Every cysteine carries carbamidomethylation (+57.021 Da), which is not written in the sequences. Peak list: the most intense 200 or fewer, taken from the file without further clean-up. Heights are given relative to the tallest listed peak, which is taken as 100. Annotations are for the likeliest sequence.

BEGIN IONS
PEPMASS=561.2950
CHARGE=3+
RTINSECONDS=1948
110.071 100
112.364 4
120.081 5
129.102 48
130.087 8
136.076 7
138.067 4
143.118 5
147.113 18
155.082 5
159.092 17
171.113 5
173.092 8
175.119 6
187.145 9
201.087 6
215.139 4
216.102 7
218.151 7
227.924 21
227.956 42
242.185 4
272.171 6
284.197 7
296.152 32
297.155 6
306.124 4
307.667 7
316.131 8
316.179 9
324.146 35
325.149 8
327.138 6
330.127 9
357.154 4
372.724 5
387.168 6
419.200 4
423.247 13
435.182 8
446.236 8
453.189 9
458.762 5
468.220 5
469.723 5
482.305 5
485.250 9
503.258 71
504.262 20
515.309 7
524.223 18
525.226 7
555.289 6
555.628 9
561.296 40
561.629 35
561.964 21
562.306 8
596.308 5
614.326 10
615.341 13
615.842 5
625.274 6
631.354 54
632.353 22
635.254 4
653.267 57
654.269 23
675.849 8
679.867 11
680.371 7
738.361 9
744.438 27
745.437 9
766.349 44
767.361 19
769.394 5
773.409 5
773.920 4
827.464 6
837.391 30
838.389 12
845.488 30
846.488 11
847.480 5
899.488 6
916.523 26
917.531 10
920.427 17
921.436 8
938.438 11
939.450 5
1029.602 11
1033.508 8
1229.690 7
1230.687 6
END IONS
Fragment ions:
immonium H 110.071
y5 503.258
b5 653.267
y6 631.354
y1-H2O 129.102
b6 766.349
prec+++ 561.296
b2 324.146
prec+++ 13C 561.629
a2 296.152
y8 845.488
b7 837.391
y7 744.438
y9 916.523
b5 13C 654.269
y6 13C 632.353
prec+++ 13C2 561.964
y5 13C 504.262
b4 524.223
y1 147.113
b8-H2O 920.427
immonium W 159.092
y12++ 615.341
y8++ 423.247
b7 13C 838.389
y13++ 679.867
b8 938.438
y8 13C 846.488
y10 1029.602
y6-NH3 614.326
y9 13C 917.531
prec-H2O+++ 13C 555.628
internal TL-CO 187.145
y7 13C 745.437
a6 738.361
b3 453.189
y6++ 316.179
internal AT 173.092
internal WE 316.131
b12++ 675.849
b8-H2O 13C 921.436
y1-NH3 130.087
b9-H2O 1033.508
b3-H2O 435.182
y4 446.236
b2 13C 325.149
y10++ 515.309
y6-NH3++ 307.667
b4 13C 525.226
y2 218.151
y13++ 13C 680.371
y12 1229.690
prec-H2O+++ 555.289
a5 625.274
y8-H2O 827.464
y9-NH3 899.488
y12 13C 1230.687
internal EA 201.087
b5++ 327.138
internal WEA 387.168
a2 13C 297.155
internal AT-H2O 155.082
y9++ 458.762
y12++ 13C 615.842
b8 13C 939.450
y7++ 372.724
b8++ 469.723
internal GNNA 357.154
internal TL 215.139
b5-H2O 635.254
b7++ 419.200
internal LK 242.185
Match: HWEAELATLKGNNAK [very strong, 99%]
Mods: none | Monoisotopic mass: 1680.8584 Da | Error: +2.9 ppm | Backbone bonds with an ion: 13 of 14 | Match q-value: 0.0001 | Measured neutral mass: 1680.863 Da

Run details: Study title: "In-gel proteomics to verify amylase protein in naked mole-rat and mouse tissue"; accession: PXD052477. Species listed for the study: Mus musculus and Heterocephalus glaber. Conditions of this sample: extract: in-gel tryptic digest. Enzyme used for proteolysis: trypsin. MS instrument: Orbitrap Exploris 480 | fragmentation: HCD.